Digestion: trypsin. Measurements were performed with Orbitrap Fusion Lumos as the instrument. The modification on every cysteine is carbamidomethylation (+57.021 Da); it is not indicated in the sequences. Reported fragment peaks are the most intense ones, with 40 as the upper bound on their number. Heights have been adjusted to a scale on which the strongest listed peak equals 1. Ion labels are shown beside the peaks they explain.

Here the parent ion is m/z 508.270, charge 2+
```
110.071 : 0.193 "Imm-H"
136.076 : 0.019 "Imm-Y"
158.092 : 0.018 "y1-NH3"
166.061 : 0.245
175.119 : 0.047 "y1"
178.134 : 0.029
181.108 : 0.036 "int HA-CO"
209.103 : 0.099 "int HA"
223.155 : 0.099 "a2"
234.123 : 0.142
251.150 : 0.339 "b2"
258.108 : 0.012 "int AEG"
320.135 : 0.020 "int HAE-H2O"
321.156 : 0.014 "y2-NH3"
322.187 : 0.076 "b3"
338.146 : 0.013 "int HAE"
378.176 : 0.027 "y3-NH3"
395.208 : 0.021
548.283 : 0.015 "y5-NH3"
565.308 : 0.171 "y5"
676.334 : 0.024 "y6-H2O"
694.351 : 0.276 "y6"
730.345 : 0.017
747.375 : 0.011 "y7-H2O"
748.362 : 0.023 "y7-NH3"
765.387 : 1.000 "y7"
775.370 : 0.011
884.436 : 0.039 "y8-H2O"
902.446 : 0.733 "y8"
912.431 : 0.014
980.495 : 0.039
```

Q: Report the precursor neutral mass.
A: In daltons, 1014.525, from (m/z − 1.00728) × 2.

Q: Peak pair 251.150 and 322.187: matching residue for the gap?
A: The gap comes to 71.037. The residue that fits is alanine (A), residue mass 71.037.

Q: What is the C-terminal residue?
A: That is arginine (R).

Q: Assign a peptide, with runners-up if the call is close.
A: IHAEGLGYR (99%)

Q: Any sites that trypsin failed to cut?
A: The peptide contains none.

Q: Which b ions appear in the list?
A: b2 and b3.